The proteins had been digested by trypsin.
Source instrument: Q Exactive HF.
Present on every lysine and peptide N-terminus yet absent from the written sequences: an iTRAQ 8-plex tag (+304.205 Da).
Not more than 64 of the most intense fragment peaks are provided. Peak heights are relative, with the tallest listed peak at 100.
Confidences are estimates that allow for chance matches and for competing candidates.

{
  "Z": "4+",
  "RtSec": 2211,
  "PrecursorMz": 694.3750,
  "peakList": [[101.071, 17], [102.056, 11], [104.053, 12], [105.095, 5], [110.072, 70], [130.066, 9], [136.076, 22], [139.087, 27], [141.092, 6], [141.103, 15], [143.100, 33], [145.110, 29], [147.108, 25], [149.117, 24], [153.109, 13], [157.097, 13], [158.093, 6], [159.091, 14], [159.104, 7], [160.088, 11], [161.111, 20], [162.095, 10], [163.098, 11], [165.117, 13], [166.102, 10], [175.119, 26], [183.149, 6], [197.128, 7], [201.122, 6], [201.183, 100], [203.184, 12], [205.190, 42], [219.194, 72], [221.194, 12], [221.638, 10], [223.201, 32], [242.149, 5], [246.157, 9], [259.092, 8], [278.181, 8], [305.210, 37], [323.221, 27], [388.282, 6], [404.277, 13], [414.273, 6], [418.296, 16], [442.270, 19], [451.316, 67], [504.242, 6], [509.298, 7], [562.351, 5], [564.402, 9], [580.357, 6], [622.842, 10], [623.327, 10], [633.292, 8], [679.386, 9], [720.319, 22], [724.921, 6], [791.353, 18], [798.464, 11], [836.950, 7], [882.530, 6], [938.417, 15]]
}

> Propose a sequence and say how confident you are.
HLVLDLRPEAFLQFASEEEAR
Confidence in the match: 99%
Close rivals: n/a

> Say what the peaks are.
175.119 y1, 246.157 y2, 504.242 y4, 633.292 y5, 720.319 y6, 791.353 y7, 938.417 y8, 442.270 b1, 221.638 b1(2+), 278.181 b2(2+), 882.530 b5, 724.921 b10(2+), 798.464 b11(2+), 158.093 y1-NH3, 414.273 a1, 101.071 immonium Q, 102.056 immonium E, 110.072 immonium H, 305.210 tag ion

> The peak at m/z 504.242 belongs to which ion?
Identity of m/z 504.242: y4 - the last 4 residues (EEAR), charge 1+.

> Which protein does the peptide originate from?
Matrin-3-like (A0A3Q1H114), residues 778 to 798.

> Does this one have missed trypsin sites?
No missed cleavages.

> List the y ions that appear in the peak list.
y1, y2, y4, y5, y6, y7 and y8.